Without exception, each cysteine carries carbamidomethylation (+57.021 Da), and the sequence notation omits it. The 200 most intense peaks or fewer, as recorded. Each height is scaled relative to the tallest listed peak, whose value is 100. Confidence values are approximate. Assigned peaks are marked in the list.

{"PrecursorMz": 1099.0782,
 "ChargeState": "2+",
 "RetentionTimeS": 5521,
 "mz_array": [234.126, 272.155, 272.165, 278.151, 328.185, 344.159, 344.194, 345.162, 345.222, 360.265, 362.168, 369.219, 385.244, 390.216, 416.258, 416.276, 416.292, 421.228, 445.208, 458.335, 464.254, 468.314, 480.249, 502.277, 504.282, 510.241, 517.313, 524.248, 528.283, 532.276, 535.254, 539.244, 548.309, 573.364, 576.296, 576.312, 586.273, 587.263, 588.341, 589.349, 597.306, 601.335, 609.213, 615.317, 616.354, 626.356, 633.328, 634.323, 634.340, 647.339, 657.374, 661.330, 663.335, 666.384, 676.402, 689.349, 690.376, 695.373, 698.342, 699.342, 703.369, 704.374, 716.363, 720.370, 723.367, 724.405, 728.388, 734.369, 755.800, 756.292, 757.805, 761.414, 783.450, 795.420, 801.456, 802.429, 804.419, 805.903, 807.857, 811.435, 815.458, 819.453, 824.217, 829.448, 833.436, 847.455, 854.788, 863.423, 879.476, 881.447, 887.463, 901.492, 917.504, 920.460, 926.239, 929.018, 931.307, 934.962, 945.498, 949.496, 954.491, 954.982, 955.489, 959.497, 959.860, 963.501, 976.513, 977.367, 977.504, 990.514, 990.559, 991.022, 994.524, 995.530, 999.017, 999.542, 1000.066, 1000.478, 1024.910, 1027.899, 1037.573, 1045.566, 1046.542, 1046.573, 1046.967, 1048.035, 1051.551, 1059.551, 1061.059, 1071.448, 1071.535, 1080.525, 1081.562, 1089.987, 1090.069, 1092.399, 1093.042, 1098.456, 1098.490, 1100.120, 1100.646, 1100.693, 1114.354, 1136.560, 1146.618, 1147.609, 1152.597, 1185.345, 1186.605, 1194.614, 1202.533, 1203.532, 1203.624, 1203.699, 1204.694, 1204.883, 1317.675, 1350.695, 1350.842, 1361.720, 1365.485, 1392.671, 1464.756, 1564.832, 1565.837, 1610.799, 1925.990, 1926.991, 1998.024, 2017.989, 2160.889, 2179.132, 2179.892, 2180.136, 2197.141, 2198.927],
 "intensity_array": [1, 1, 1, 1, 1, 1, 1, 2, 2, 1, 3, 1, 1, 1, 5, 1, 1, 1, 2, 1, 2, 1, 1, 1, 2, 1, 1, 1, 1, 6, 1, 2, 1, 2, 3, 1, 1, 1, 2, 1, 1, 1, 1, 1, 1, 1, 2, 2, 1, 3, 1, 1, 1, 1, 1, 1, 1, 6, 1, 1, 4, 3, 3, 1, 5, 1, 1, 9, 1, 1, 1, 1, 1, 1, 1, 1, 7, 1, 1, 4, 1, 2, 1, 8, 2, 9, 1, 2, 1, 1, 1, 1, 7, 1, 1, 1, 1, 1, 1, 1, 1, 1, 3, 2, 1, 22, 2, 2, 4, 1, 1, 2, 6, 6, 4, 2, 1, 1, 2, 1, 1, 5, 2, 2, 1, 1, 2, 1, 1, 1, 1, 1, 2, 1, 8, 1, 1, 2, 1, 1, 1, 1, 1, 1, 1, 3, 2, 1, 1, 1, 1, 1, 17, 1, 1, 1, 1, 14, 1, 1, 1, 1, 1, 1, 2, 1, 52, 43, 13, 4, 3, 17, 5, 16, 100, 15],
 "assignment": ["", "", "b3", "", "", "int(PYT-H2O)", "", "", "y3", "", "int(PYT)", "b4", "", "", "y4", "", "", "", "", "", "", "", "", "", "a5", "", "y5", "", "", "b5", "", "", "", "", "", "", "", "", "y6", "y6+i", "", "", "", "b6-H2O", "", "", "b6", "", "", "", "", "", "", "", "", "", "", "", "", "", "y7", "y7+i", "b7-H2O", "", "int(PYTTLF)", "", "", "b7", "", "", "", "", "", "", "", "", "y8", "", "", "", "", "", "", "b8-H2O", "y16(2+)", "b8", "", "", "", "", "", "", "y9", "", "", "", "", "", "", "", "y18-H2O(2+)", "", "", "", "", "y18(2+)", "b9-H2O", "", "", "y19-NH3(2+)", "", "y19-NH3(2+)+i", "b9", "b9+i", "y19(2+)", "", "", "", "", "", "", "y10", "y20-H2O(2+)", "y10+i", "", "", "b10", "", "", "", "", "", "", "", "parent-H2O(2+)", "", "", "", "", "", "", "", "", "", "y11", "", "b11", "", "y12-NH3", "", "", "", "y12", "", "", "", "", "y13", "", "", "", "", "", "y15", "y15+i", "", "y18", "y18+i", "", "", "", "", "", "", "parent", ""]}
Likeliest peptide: SLAPYTTLFGTQLTDATAAVR (prob. 99%)
Modifications: none
Molecular formula: C98H157N25O32
Error: -0.4 ppm
Measured neutral mass: 2196.142 Da
Residues whose order the peaks leave open: S1-L2, A19-R21

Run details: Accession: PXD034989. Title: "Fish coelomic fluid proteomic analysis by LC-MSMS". The proteins had been digested by trypsin. Instrument of acquisition: timsTOF Pro.